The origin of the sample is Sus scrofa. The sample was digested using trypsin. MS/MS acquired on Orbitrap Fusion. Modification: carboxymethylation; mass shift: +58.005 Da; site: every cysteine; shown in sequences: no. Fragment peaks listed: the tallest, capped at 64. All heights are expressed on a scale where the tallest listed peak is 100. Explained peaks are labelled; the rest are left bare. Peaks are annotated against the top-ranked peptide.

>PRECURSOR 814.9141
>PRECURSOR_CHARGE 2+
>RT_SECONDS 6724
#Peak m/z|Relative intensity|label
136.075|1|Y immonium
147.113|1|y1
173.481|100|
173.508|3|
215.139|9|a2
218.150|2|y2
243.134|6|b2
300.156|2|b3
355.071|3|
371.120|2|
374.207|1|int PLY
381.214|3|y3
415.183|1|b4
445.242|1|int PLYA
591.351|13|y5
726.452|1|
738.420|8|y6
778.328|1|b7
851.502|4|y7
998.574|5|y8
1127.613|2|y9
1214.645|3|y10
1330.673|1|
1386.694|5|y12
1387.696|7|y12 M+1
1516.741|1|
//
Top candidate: LEGDSEFLFPLYAK, probability 99%
Chemical formula: C78H113N15O23; Precursor error: +0.2 ppm; Cleavages seen: 11 of 13